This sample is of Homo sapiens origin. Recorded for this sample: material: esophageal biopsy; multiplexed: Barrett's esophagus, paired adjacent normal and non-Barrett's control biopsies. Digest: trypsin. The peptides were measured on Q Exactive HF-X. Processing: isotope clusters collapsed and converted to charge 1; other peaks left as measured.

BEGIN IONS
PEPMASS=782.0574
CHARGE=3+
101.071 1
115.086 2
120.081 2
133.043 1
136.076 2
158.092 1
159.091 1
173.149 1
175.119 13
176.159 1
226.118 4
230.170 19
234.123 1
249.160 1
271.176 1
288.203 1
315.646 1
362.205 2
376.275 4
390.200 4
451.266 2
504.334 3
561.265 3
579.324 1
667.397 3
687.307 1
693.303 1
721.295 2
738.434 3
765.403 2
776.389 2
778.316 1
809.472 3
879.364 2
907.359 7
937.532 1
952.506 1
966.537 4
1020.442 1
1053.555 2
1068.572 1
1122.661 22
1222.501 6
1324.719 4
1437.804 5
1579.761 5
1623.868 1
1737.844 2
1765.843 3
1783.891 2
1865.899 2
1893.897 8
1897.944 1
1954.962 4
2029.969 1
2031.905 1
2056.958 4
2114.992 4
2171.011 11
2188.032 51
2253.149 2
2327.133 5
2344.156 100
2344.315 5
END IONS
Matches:
  [TMT6plex]-C[Carbamidomethyl]GNC[Carbamidomethyl]GEISDK[TMT6plex]WQYIR (99%)
Modified residues: a TMT 6/10/11-plex tag on the N-terminus, carbamidomethylation on C1, carbamidomethylation on C4 and a TMT 6/10/11-plex tag on K10; Error: -0.1 ppm; Explained intensity: 66%; Bonds covered: 13 of 14; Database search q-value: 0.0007; Protein: CXXC motif containing zinc binding protein (CZIB, Q9NWV4); Neutral mass: 2343.150 Da; Residues the ladder does not order: S8-D9
Fragment ions: 2344.156 -> precursor+; 1122.661 -> y6+; 230.170 -> tag ion; 175.119 -> y1+; 1893.897 -> b12+; 907.359 -> b6+; 1222.501 -> b9+; 1579.761 -> b10+; 1437.804 -> y9+; 1324.719 -> y8+; 2056.958 -> b13+; 1954.962 -> y14+; 390.200 -> b1+; 1765.843 -> b11+; 561.265 -> b3+; 136.076 -> Y immonium; 765.403 -> y5+; 362.205 -> a1+; 721.295 -> b4+; 451.266 -> y3+; 1865.899 -> a12+; 1737.844 -> a11+; 879.364 -> a6+; 1783.891 -> y12+; 778.316 -> b5+; 288.203 -> y2+; 271.176 -> y2-NH3+; 159.091 -> W immonium; 693.303 -> a4+; 1020.442 -> b7+; 1623.868 -> y11+; 101.071 -> Q immonium; 579.324 -> y4+; 158.092 -> y1-NH3+; 133.043 -> C(cam) immonium; 1897.944 -> y13+